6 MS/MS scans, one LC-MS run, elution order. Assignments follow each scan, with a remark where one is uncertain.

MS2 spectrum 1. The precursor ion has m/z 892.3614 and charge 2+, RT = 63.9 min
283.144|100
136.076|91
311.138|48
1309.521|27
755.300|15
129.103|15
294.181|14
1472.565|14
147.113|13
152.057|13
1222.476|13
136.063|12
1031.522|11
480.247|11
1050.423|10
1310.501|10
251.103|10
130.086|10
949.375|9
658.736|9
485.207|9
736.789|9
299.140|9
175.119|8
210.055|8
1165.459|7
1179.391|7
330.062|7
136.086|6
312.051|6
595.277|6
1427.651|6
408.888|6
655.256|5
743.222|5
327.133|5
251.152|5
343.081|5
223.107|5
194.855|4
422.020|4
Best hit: FYYSGDTGHC[Carbamidomethyl]DGEFK via the M+1 peak - 0.99
Calculated mass: 1781.6992 Da; Bonds covered: 11 of 14; Residues the ladder does not order: F1-Y2, G8-H9, G12-E13
What each peak is: 129.103 -> y(1)-H2O, 130.086 -> y(1)-NH3, 136.076 -> Imm-Y, 147.113 -> y(1), 223.107 -> int YS-CO, 251.103 -> int YS, 283.144 -> a(2), 294.181 -> y(2), 299.140 -> int YY-CO, 311.138 -> b(2), 327.133 -> int YY, 480.247 -> y(4), 595.277 -> y(5), 655.256 -> y(12)^2+, 736.789 -> y(13)^2+, 755.300 -> y(6), 949.375 -> y(8), 1050.423 -> y(9), 1165.459 -> y(10), 1222.476 -> y(11), 1309.521 -> y(12), 1472.565 -> y(13)

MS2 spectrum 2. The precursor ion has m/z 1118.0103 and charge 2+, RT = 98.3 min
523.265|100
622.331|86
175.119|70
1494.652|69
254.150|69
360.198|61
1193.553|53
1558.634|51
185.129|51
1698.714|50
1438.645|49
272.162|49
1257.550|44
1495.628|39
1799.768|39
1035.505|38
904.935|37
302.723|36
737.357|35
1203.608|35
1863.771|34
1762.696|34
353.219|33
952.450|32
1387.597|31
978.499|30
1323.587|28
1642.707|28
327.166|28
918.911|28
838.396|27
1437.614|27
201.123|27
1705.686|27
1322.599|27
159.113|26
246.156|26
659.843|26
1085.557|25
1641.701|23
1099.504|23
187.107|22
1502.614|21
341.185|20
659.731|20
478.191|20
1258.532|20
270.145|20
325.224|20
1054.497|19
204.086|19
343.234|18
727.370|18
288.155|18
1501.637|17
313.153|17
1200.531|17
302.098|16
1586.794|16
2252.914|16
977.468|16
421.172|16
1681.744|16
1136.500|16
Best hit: LASVTGFGDEGTM[Oxidation]NTDVYNAR via the M+1 peak - 0.99
Calculated mass: 2232.9957 Da; Bonds covered: 17 of 20; Residues the ladder does not order: L1-A2, T5-G6, D9-E10
What each peak is: 159.113 -> int SV-CO, 175.119 -> y(1), 185.129 -> b(2), 187.107 -> int SV, 201.123 -> int VT, 246.156 -> y(2), 254.150 -> b(3)-H2O, 270.145 -> int SVT-H2O, 272.162 -> b(3), 288.155 -> int SVT, 302.098 -> int GDE, 353.219 -> b(4)-H2O, 360.198 -> y(3), 523.265 -> y(4), 622.331 -> y(5), 737.357 -> y(6), 838.396 -> y(7), 952.450 -> y(8), 977.468 -> b(10), 1099.504 -> y(9), 1193.553 -> y(11)-CH4SO, 1200.531 -> y(10), 1257.550 -> y(11), 1322.599 -> y(12)-CH4SO, 1494.652 -> y(14)-CH4SO, 1501.637 -> y(13), 1558.634 -> y(14), 1705.686 -> y(15), 1863.771 -> y(17)

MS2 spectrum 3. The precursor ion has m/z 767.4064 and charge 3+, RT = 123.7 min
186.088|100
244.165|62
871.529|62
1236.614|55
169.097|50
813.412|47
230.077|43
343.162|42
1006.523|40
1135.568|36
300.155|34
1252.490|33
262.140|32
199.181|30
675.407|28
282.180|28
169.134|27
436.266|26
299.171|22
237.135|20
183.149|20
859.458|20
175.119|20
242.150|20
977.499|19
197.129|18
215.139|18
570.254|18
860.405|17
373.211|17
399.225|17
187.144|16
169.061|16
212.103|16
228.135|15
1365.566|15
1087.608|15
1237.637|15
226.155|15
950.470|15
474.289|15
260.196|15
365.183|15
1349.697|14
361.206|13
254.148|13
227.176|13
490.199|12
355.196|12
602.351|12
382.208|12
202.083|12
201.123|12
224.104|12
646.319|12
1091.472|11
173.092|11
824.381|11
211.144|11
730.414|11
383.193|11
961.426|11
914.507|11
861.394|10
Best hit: NDLMNVHVSLILHPNATGEPK via the M+1 peak - 0.80
What each peak is: 202.083 -> a(2), 226.155 -> y(2)-H2O, 230.077 -> b(2), 244.165 -> y(2), 343.162 -> b(3), 355.196 -> y(3)-H2O, 373.211 -> y(3), 813.412 -> y(8), 824.381 -> b(7), 950.470 -> y(9)

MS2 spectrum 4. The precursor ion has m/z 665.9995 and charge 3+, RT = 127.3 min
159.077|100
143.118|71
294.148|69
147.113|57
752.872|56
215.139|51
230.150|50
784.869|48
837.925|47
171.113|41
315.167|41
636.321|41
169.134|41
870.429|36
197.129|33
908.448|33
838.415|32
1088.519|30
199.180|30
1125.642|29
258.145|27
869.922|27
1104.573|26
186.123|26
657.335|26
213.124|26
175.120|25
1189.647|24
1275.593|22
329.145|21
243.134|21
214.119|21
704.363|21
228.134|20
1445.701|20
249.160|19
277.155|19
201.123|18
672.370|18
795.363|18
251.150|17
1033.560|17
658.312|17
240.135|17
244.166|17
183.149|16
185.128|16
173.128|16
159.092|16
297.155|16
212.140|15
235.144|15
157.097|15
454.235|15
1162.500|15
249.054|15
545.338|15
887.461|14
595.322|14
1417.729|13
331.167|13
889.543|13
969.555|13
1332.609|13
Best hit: SAVGIC[Carbamidomethyl]SMGVMRPELIM[Oxidation]K via the M+1 peak - 0.75
What each peak is: 147.113 -> y(1), 159.077 -> b(2), 228.134 -> int AVG, 230.150 -> a(3), 240.135 -> b(3)-H2O, 258.145 -> b(3), 294.148 -> y(2), 297.155 -> b(4)-H2O, 315.167 -> b(4), 595.322 -> y(10)^2+, 704.363 -> y(12)^2+, 969.555 -> y(8)-CH4SO, 1033.560 -> y(8), 1125.642 -> y(10)-CH4SO, 1189.647 -> y(10)

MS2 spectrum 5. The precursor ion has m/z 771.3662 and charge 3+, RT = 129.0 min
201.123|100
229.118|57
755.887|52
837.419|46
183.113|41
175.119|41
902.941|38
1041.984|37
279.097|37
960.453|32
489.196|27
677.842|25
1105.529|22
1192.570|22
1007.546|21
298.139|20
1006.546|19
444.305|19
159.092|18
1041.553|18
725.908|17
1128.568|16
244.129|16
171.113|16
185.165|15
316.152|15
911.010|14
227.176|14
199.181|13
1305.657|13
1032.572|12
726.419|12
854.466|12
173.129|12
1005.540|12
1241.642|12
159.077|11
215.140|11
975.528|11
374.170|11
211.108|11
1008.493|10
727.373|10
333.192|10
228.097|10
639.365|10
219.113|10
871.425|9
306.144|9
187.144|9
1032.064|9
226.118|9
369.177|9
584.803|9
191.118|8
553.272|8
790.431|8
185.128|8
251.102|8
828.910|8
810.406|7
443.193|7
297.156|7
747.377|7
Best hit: EVYDMYGVWFNNHPDLRR via the M+1 peak - 0.99
Calculated mass: 2310.0640 Da; Bonds covered: 10 of 17; Residues the ladder does not order: E1-V2, F10-D15, L16-R17
What each peak is: 159.092 -> Imm-W, 175.119 -> y(1), 201.123 -> a(2), 211.108 -> b(2)-H2O, 229.118 -> b(2), 251.102 -> int YD-CO, 279.097 -> int YD, 374.170 -> b(3)-H2O, 444.305 -> y(3), 489.196 -> b(4)-H2O, 584.803 -> y(9)^2+, 677.842 -> y(10)^2+, 727.373 -> y(11)^2+, 747.377 -> y(12)-NH3^2+, 755.887 -> y(12)^2+, 828.910 -> y(13)-NH3^2+, 837.419 -> y(13)^2+, 902.941 -> y(14)^2+, 960.453 -> y(15)^2+, 1041.984 -> y(16)^2+

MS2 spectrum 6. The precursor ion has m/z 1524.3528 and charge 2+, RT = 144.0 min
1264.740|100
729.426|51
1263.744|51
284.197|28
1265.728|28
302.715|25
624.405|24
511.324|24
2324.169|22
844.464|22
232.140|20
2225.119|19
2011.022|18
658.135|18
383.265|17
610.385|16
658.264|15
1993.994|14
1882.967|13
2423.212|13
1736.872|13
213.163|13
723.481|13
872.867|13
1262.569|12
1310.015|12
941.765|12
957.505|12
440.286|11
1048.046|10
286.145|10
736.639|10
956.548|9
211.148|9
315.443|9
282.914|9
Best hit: IVAVIGAVVDVQFDENLPPILN[Deamidated]GLEVVGR via the M+1 peak - 0.80 / IVAVIGAVVDVQFDEN[Deamidated]LPPILNGLEVVGR via the M+1 peak - 0.10
What each peak is, taking the likeliest candidate: 213.163 -> b(2), 232.140 -> y(2), 284.197 -> b(3), 383.265 -> b(4), 624.405 -> b(7), 723.481 -> b(8), 729.426 -> y(7), 844.464 -> y(8), 1264.740 -> y(12), 1882.967 -> y(17), 1993.994 -> y(18)-NH3, 2011.022 -> y(18), 2225.119 -> y(20), 2324.169 -> y(21)

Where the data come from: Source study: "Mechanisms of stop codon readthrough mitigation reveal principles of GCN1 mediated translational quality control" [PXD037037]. The study's record names Caenorhabditis elegans and Homo sapiens. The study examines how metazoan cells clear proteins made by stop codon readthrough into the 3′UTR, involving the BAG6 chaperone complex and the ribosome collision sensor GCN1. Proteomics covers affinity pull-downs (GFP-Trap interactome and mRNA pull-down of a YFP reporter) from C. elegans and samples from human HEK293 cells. The protease here was trypsin. Spectra were acquired by HCD fragmentation; the instrument was Q Exactive HF.